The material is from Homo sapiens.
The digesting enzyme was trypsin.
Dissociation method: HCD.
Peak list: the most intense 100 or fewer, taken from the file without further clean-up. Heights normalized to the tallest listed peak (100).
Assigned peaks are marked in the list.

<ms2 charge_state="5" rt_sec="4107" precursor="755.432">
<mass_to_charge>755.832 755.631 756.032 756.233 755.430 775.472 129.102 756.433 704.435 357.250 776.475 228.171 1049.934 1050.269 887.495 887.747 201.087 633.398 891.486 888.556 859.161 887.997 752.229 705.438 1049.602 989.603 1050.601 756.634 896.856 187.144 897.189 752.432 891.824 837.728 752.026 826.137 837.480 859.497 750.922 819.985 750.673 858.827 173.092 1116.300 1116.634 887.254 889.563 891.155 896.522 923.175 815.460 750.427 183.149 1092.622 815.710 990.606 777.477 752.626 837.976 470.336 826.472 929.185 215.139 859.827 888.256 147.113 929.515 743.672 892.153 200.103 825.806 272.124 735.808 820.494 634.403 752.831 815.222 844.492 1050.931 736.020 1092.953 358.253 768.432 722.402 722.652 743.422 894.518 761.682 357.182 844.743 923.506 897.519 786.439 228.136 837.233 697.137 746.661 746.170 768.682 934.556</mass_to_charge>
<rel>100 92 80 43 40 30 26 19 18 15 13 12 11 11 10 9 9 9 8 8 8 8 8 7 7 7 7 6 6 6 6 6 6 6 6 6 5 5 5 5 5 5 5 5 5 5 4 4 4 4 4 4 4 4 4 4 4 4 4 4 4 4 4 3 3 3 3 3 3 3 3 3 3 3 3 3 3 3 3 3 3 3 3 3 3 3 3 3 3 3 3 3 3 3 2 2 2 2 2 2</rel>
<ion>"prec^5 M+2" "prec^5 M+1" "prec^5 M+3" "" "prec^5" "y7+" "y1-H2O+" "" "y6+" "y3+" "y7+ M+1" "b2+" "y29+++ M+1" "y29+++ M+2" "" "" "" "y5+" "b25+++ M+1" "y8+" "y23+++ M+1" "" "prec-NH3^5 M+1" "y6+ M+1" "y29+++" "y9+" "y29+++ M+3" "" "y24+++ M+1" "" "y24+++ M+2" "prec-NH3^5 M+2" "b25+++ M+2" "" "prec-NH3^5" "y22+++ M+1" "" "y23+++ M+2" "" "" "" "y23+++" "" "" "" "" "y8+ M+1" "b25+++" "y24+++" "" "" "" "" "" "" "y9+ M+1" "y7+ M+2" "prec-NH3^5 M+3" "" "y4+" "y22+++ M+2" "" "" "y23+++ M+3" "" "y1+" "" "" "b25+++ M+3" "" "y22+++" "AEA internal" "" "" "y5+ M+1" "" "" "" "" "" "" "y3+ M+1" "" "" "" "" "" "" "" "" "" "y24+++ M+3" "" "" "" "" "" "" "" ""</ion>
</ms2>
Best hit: VKAEAQGSTTLLVSYRHGHVHLSAKITIAAYLPLK, almost certain
Calculated mass: 3772.1152 Da | Share of listed intensity explained: 69% | Backbone bonds with an ion: 14 of 34 | Species: Homo sapiens | Precursor neutral mass: 3772.124 Da | Order taken from the database: V1-K2, A3-Q6, G7-L11, S14-K25, P33-L34